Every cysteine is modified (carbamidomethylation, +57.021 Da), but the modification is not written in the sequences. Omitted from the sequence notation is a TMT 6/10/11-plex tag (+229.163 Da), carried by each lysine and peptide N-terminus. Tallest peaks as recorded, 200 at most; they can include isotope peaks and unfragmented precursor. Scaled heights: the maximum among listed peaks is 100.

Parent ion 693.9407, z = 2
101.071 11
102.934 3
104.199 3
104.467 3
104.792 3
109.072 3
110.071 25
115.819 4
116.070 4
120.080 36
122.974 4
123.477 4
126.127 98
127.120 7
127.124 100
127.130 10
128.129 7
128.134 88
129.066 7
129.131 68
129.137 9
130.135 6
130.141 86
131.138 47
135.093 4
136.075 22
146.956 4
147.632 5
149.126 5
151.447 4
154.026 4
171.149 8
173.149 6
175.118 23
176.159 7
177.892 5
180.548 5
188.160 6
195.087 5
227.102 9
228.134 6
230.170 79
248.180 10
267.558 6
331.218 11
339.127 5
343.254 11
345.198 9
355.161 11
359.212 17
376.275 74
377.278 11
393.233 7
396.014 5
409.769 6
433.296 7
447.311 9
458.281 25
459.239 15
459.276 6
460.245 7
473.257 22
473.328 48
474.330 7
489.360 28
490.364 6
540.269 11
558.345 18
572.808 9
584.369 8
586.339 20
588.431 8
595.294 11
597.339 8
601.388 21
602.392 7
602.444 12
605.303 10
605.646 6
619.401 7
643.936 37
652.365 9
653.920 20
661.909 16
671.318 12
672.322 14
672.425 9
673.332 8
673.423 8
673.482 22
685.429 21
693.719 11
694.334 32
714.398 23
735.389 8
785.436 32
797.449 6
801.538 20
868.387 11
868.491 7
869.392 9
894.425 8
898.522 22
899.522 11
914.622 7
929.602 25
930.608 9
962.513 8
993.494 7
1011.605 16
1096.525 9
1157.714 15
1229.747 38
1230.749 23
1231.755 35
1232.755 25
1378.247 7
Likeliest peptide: ENIQALLK
Estimated confidence: confident, 99%
Could also be: none found
Mods: only the fixed ones; Error: +1.5 ppm; Bonds covered: 7 of 7; From protein: Retinoic acid induced 14 (RAI14, A0ABI7Y6W0); Residues: 842-849; Organism: Felis catus; Observed mass: 1385.867 Da; Residues whose order the peaks leave open: none
Fragment assignments:
  127.124 tag reporter
  126.127 tag reporter
  128.134 tag reporter
  130.141 tag reporter
  230.170 whole tag
  376.275 y1
  129.131 tag reporter
  131.138 tag reporter
  785.436 b5
  489.360 y2
  714.398 b4
  473.257 b2
  898.522 b6
  673.482 y4
  685.429 p-NH3++
  586.339 b3
  801.538 y5
  558.345 a3
  359.212 b1
  1011.605 b7
  602.444 y3
  377.278 y1 M+1
  331.218 a1
  101.071 imm(Q)
  899.522 b6 M+1
  127.130 tag reporter
  129.137 tag reporter
  914.622 y6
  128.129 tag reporter
  127.120 tag reporter
  490.364 y2 M+1
  130.135 tag reporter

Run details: Source organism: Felis catus. Sample details: material: kidney cortex. Protease used: trypsin. Mass spectrometer: Orbitrap Fusion Lumos.